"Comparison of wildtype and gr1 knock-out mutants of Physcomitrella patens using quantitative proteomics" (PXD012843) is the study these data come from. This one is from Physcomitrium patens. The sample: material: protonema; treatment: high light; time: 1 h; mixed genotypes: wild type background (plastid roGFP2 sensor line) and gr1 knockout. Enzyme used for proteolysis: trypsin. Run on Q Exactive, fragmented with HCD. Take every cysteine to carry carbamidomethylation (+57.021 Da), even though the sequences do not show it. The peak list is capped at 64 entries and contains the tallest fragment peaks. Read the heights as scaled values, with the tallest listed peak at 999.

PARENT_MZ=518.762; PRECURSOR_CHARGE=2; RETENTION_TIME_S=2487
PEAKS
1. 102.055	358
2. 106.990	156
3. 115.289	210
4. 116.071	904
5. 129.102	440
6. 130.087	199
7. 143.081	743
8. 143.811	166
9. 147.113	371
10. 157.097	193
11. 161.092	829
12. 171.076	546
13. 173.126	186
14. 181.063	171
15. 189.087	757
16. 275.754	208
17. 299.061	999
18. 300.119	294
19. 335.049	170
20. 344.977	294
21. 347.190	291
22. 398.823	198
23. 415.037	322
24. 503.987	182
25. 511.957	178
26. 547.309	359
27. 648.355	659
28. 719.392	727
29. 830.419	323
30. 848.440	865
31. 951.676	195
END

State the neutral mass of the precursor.
The calculation (m/z − 1.00728) × 2 returns 1035.509 Da.

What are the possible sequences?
{"STEATSLAEK": "99%"}

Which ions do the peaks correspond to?
102.055 [immonium E], 129.102 [y1-H2O], 130.087 [y1-NH3], 147.113 [y1], 161.092 [a2], 171.076 [b2-H2O], 189.087 [b2], 300.119 [b3-H2O], 347.190 [y3], 547.309 [y5], 648.355 [y6], 719.392 [y7], 830.419 [y8-H2O], 848.440 [y8]